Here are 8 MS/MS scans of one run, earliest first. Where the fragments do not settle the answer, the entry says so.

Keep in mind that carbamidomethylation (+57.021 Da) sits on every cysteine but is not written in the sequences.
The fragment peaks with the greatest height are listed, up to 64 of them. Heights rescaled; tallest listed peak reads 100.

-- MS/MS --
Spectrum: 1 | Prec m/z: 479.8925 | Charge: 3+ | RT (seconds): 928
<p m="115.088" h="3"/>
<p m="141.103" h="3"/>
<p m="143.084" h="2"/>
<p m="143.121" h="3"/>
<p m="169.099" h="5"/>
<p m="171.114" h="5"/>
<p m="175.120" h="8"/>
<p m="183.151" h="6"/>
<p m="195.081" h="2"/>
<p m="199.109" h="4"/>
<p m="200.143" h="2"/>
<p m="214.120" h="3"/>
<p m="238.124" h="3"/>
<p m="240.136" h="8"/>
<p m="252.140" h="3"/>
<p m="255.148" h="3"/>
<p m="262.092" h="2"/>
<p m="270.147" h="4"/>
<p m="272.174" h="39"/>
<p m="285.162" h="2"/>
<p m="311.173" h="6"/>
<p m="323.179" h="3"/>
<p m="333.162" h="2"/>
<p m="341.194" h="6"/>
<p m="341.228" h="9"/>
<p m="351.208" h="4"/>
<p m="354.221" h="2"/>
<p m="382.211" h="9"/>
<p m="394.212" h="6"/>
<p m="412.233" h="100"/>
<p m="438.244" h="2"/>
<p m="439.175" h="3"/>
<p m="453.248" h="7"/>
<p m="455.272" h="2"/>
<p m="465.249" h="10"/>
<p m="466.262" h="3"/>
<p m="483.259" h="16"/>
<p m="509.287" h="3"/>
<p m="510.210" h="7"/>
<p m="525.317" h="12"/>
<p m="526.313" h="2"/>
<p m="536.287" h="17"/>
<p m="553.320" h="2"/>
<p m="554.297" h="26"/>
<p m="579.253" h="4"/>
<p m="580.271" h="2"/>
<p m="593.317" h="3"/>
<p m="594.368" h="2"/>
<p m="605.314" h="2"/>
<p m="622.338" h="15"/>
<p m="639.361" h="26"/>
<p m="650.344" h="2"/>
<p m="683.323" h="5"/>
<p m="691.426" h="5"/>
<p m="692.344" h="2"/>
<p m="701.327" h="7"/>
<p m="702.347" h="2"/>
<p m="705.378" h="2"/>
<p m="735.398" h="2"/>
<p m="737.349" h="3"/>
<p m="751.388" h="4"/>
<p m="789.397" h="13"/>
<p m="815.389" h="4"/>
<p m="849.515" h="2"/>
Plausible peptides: {"TPAAAAAM(+15.99)NLAS(+79.97)PR": "99%"}
Peak identities:
- internal AA-CO, 115.088
- internal PA-CO, 141.103
- internal AA, 143.084
- internal PA, 169.099
- a2, 171.114
- y1, 175.120
- b2, 199.109
- internal AAA, 214.120
- internal PAA, 240.136
- y2-NH3, 255.148
- b3, 270.147
- y2, 272.174
- internal PAAA, 311.173
- y3-H3PO4, 341.194
- internal PAAAA, 382.211
- b5-H2O, 394.212
- y4-H3PO4, 412.233
- y3, 439.175
- internal PAAAAA, 453.248
- b6-H2O, 465.249
- b6, 483.259
- y4, 510.210
- y5-H3PO4, 525.317
- b7-H2O, 536.287
- b7, 554.297
- y6-H3PO4, 639.361
- b8-H2O, 683.323
- b8, 701.327

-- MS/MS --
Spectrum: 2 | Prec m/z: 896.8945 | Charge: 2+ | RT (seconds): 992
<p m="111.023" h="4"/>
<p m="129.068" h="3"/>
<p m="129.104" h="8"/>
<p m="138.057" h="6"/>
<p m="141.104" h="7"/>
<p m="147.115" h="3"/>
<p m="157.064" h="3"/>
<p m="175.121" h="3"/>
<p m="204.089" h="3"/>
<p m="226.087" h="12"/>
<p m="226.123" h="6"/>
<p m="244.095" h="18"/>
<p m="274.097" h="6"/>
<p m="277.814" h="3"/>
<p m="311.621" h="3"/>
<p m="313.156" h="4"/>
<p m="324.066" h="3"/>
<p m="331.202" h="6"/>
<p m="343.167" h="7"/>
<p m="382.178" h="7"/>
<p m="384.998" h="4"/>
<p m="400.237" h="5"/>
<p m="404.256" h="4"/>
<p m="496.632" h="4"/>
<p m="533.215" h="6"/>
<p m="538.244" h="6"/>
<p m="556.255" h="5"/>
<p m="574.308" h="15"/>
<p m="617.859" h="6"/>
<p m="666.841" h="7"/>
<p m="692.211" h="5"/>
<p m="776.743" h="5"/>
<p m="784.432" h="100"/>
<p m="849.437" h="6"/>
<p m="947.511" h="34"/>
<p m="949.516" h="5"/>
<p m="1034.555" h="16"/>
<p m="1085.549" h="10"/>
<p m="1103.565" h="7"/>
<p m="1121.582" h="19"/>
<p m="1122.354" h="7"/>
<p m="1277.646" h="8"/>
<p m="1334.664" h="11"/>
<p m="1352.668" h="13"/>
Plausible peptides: {"SS(+79.97)SVGSSSSYPISSAGPR": "35%", "SSS(+79.97)VGSSSSYPISSAGPR": "30%", "S(+79.97)SSVGSSSSYPISSAGPR": "25%"}
Too few site-determining ions to place the modification firmly.
Peak identities for the first candidate:
- internal AG, 129.068
- b2-H3PO4, 157.064
- y1, 175.121
- internal AGP, 226.123
- b3-H3PO4, 244.095
- internal SAGP, 313.156
- b3-H2O, 324.066
- b4-H3PO4, 343.167
- y4, 400.237
- y6, 574.308
- y9, 947.511
- y11-H2O, 1103.565
- y11, 1121.582
- y14-H2O, 1334.664
- y14, 1352.668

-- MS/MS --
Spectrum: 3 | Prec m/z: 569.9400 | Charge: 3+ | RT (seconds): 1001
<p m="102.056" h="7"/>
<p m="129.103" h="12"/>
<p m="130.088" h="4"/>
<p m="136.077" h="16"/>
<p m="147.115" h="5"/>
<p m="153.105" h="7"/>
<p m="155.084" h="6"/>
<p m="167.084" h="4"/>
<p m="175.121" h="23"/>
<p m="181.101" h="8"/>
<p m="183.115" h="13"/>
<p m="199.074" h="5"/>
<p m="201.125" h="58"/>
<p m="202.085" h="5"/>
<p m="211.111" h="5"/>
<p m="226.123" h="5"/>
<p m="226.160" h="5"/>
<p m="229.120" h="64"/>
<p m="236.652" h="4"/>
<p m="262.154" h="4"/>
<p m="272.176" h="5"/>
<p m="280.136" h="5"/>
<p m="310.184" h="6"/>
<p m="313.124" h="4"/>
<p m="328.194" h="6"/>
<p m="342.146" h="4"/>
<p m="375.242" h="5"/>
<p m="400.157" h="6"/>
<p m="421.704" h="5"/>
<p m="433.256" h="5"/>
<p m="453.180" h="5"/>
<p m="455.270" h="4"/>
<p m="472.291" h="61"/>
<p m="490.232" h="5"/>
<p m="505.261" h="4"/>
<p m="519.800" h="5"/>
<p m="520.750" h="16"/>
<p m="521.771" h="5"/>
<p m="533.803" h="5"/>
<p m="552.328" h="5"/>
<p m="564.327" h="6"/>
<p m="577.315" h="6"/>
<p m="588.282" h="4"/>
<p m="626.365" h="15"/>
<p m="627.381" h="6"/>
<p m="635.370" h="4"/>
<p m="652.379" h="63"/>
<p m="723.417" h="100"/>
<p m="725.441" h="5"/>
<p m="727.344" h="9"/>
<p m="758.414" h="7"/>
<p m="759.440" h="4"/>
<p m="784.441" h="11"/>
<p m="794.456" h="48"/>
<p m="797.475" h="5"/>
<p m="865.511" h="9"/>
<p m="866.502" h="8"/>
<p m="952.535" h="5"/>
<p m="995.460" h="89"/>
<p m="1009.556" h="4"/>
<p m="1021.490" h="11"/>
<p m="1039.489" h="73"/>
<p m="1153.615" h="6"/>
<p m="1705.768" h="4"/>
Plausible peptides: {"VEVESGGSAAAT(+79.97)PPLSR": "99%"}
Peak identities:
- Imm-E, 102.056
- y1, 175.121
- a2, 201.125
- internal SGG, 202.085
- b2-H2O, 211.111
- b2, 229.120
- y4²⁺, 236.652
- y2, 262.154
- b3, 328.194
- y3, 375.242
- y9-H3PO4²⁺, 433.256
- y4-NH3, 455.270
- y4, 472.291
- y6-H3PO4, 652.379
- y7-H3PO4, 723.417
- y8-H3PO4, 794.456
- y10-H3PO4, 952.535
- y11-H3PO4, 1009.556
- y13-H3PO4, 1153.615

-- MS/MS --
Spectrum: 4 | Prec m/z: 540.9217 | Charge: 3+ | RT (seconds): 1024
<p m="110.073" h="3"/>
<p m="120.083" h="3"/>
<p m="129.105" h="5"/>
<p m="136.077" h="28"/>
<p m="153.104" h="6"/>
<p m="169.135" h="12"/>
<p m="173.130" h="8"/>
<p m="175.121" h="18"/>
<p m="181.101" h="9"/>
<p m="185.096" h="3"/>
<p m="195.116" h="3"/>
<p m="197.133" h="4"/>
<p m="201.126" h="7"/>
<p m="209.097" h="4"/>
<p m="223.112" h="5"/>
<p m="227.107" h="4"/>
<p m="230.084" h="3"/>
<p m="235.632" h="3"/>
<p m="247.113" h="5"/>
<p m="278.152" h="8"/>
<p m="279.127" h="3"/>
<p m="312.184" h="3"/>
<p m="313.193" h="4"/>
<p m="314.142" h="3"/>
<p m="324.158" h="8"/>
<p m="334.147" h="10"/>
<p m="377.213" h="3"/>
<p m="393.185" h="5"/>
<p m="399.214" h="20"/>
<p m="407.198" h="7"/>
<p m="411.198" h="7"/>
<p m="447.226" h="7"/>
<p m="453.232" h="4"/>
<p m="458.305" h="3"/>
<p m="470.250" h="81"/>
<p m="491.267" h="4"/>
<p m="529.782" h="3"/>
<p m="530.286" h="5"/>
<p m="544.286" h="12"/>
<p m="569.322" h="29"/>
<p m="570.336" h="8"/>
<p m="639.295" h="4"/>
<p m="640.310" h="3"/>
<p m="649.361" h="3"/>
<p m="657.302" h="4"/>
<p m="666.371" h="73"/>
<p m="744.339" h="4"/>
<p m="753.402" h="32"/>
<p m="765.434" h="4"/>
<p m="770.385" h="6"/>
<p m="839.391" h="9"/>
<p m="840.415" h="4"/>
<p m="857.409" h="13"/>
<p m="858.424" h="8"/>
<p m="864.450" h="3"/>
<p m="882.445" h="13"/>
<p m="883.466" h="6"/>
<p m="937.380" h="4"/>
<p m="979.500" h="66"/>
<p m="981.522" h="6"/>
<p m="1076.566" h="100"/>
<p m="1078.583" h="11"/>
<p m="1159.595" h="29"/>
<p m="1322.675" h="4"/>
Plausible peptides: {"ISYT(+79.97)PPESPVASHR": "95%"}
Peak identities:
- Imm-H, 110.073
- Imm-Y, 136.077
- a2, 173.130
- y1, 175.121
- internal SP, 185.096
- internal PP, 195.116
- b2, 201.126
- internal PE, 227.107
- y4²⁺, 235.632
- y2, 312.184
- internal PPE, 324.158
- y7²⁺, 377.213
- y3, 399.214
- b4-H3PO4, 447.226
- y4-NH3, 453.232
- y4, 470.250
- y10-H2O²⁺, 529.782
- b5-H3PO4, 544.286
- y5, 569.322
- y6, 666.371
- y7, 753.402
- b7-H3PO4, 770.385
- b8-H3PO4, 857.409
- y8-H2O, 864.450
- y8, 882.445
- b8-H2O, 937.380
- y9, 979.500
- y10, 1076.566
- y11-H3PO4, 1159.595
- y12-H3PO4, 1322.675

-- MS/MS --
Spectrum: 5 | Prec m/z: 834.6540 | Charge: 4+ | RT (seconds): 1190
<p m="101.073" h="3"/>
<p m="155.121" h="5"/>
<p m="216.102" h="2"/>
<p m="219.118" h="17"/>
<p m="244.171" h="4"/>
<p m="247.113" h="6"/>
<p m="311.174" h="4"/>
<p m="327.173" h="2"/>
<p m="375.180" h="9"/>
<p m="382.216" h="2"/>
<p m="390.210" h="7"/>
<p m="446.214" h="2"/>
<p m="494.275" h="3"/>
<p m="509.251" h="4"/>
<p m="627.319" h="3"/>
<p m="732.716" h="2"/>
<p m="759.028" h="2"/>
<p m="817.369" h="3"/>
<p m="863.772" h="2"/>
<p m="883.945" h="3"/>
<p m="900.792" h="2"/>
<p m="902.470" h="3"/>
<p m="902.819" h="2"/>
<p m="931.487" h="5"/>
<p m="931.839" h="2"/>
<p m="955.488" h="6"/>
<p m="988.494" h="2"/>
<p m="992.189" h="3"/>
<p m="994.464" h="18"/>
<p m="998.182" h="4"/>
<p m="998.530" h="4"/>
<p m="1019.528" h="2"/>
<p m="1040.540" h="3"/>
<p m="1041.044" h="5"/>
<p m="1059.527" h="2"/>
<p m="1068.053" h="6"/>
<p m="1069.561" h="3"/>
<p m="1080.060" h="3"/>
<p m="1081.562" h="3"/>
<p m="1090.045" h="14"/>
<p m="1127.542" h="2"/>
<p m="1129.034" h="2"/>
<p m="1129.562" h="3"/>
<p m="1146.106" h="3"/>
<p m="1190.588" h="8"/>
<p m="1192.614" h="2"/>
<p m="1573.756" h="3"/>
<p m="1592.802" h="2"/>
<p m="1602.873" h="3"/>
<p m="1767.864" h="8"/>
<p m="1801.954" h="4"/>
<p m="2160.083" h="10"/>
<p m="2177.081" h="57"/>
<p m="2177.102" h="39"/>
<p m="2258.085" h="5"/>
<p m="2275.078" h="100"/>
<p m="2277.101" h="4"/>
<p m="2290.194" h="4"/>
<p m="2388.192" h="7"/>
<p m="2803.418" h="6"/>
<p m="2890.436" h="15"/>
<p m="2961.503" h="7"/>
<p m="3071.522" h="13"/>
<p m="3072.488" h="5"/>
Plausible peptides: {"M(+15.99)VQASSQSLLPPAQDRPRS(+79.97)PVPSAFSDQSR": "60%", "anything else": "40%"}
Peak identities:
- Imm-Q, 101.073
- a2, 219.118
- b2, 247.113
- b3-CH4SO, 311.174
- y3, 390.210
- b4, 446.214
- y20³⁺, 759.028
- b8-H2O, 817.369
- y9, 994.464
- y19-H3PO4²⁺, 1040.540
- y19-H3PO4²⁺+i, 1041.044
- y20-H2O²⁺, 1129.034
- y11, 1190.588
- y20-H3PO4, 2177.081
- y20-NH3, 2258.085
- y20, 2275.078
- y21-H3PO4, 2290.194
- y21, 2388.192
- y25, 2803.418
- y26, 2890.436
- y28-H2O, 3071.522
- y28-NH3, 3072.488

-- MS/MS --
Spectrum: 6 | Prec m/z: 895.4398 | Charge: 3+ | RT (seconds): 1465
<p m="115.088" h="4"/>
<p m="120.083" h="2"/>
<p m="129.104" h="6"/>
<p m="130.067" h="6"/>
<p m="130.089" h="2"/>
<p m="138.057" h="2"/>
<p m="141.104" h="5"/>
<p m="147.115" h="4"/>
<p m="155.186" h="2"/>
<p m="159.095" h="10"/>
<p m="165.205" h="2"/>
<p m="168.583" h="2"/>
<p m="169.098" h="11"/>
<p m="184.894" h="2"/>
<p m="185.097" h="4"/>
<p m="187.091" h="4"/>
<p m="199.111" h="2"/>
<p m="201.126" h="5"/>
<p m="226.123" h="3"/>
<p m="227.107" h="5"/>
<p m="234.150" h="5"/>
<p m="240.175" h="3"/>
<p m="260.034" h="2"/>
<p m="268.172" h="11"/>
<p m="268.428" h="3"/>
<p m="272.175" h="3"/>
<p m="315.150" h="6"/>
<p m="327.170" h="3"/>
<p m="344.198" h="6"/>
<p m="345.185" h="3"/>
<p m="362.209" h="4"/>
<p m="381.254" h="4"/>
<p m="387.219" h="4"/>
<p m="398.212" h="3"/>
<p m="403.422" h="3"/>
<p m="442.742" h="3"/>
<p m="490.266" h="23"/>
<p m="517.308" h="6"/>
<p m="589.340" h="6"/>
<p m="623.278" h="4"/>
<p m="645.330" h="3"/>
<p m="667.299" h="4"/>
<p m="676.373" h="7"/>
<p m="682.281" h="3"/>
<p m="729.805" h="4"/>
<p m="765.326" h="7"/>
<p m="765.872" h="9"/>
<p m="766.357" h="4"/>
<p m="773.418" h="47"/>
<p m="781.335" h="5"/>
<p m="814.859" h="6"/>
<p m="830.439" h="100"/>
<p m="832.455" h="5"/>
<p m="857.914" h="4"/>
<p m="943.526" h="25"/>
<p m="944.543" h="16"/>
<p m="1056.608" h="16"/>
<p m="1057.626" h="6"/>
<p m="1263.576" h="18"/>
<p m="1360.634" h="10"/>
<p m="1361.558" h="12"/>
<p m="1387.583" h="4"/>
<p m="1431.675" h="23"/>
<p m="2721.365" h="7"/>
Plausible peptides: {"AGWVS(+79.97)PCHLSGEPAVLLGPSVGAQSK": "80%", "AGWVSPCHLS(+79.97)GEPAVLLGPSVGAQSK": "15%"}
Too few site-determining ions to place the modification firmly.
Peak identities for the first candidate:
- y1-H2O, 129.104
- y1-NH3, 130.089
- internal PA-CO, 141.104
- y1, 147.115
- Imm-W, 159.095
- internal PA, 169.098
- internal EP-CO, 199.111
- internal LS, 201.126
- internal EP, 227.107
- y2, 234.150
- b3, 315.150
- y3-H2O, 344.198
- y3-NH3, 345.185
- y3, 362.209
- internal PAVL, 381.254
- y8²⁺, 387.219
- y5, 490.266
- y6, 589.340
- y7, 676.373
- b13²⁺, 729.805
- b14²⁺, 765.326
- b15-H3PO4²⁺, 765.872
- y8, 773.418
- b15²⁺, 814.859
- y9, 830.439
- y10, 943.526
- y11, 1056.608
- b12-H3PO4, 1263.576
- b13-H3PO4, 1360.634
- b12, 1361.558
- b14-H3PO4, 1431.675

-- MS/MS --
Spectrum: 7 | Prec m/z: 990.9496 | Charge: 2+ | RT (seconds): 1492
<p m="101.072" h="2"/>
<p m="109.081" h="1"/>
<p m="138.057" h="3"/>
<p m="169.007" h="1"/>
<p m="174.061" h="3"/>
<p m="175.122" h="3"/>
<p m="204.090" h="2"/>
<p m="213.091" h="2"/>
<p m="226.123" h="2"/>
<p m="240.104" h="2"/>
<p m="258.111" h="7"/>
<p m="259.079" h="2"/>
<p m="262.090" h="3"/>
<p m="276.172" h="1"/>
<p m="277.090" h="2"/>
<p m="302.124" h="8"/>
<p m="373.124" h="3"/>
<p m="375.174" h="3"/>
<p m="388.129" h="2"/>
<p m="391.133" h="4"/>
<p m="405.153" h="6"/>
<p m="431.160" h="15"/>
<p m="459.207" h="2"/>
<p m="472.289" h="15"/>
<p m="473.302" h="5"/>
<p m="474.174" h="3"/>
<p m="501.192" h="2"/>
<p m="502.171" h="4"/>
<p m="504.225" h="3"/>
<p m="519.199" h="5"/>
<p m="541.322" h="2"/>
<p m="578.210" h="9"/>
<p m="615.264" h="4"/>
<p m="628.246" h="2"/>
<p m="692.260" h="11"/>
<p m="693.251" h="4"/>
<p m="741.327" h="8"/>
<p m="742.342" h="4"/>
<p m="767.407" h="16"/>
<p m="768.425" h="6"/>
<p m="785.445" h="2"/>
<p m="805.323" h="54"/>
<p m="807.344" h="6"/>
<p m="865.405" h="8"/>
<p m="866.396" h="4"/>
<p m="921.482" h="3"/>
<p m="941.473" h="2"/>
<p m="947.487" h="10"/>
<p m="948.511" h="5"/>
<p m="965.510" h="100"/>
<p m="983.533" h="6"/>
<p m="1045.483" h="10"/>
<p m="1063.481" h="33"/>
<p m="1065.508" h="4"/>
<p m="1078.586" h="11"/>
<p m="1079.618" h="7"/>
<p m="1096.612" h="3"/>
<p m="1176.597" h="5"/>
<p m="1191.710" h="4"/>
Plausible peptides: {"(+42.01)-MQEM(+15.99)NLLPTPES(+79.97)PVTR": "90%"}
Peak identities:
- Imm-Q, 101.072
- b1, 174.061
- internal QE, 258.111
- y2, 276.172
- b3, 431.160
- y4, 472.289
- b6-CH4SO, 741.327
- y7-H3PO4, 767.407
- b6, 805.323
- y9-H3PO4, 965.510
- y9-H2O, 1045.483
- y9, 1063.481
- y10-H3PO4, 1078.586

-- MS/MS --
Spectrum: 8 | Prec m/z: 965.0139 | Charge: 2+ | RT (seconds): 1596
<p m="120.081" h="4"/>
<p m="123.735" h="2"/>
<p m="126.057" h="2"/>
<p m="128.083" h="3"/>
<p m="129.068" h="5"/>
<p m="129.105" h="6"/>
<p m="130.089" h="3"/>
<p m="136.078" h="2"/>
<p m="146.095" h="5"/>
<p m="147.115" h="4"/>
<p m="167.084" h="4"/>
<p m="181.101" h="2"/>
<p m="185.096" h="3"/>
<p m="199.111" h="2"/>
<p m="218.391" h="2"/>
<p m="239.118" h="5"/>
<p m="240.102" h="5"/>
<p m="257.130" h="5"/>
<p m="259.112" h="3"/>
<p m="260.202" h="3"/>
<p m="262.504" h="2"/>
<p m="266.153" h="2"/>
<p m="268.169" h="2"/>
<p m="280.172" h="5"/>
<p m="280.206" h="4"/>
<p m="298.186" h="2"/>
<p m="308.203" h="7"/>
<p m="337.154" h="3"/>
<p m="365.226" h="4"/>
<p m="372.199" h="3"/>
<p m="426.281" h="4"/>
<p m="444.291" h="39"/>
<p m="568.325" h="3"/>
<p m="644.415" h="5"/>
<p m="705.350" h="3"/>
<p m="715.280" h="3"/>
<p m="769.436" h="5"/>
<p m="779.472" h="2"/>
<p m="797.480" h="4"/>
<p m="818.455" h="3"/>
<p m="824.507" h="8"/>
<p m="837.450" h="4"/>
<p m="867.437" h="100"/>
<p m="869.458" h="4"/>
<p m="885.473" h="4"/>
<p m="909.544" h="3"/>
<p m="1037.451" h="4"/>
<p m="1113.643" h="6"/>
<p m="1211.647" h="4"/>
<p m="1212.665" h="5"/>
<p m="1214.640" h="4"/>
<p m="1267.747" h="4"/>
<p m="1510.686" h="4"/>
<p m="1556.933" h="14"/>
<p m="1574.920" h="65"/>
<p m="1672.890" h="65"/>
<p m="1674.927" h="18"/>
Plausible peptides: {"QQPPLGPSSS(+79.97)LLSLPSLK": "35%", "QQPPLGPSS(+79.97)SLLSLPSLK": "20%", "QQPPLGPSSSLLS(+79.97)LPSLK": "20%", "QQPPLGPS(+79.97)SSLLSLPSLK": "15%"}
Too few site-determining ions to place the modification firmly.
Peak identities for the first candidate:
- y1-NH3, 130.089
- y1, 147.115
- b2-H2O, 239.118
- b2-NH3, 240.102
- y2, 260.202
- b3-NH3, 337.154
- y11-H3PO4, 1113.643
- y11, 1211.647
- y13-H3PO4, 1267.747
- y16-H3PO4, 1574.920
- y16, 1672.890

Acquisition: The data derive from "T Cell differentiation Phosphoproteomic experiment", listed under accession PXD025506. Sample organism: Mus musculus. The study asks how T cell receptor, TGF-beta receptor and IL-6 receptor signals combine to shape early kinase signalling during regulatory T cell versus Th17 induction. D10.G4.1 mouse CD4+ T cells were left unactivated or stimulated for 10 min with combinations of CD3/CD28 beads, TGF-beta1 and IL-6 (four biological replicates), and phosphopeptides were quantified label-free. Experimental condition: strain: D10.G4.1 T cell line; material: CD4+ T cells; time: 10 min; medium: RPMI 1640 with 10% fetal bovine serum and IL-2; extract: Fe-NTA phosphopeptide enrichment of tryptic digest. Proteins were subjected to digestion with trypsin. These spectra were measured on Q Exactive HF.